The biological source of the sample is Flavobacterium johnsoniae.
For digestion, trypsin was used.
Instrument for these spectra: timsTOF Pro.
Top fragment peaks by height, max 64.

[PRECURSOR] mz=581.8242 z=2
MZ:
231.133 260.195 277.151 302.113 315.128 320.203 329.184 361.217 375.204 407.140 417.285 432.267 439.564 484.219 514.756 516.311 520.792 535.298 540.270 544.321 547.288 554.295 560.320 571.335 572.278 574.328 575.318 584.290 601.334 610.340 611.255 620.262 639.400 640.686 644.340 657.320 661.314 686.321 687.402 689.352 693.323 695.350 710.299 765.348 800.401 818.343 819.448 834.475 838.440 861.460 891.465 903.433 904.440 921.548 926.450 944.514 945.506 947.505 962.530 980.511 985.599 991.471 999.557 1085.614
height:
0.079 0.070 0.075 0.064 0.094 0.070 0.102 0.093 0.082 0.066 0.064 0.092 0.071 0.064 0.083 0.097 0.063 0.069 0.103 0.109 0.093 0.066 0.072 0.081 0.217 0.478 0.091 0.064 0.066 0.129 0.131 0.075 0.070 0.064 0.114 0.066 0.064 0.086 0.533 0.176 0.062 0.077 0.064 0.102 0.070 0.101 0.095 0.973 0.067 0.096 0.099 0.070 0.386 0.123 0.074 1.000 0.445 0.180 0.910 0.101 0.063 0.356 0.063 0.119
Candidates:
#1 SLQFLNEALK - high
Mods: none; Formula: C53H87N13O16; Calculated monoisotopic mass: 1161.6394 Da; Explained intensity: 48%; Bond coverage: 5 of 9; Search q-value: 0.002; Taxon: Flavobacterium johnsoniae; Precursor neutral mass: 1161.634 Da; Order not fixed by the main ion series: S1-L2, N6-A8, L9-K10
Peak assignments: {"y8-18": 944.51, "y7": 834.48, "y8": 962.53, "y6": 687.40, "y5": 574.33, "y8-17": 945.51, "b3": 329.18, "int(NEA)": 315.13, "int(FLN)": 375.20, "b5-18": 571.34, "y2": 260.20}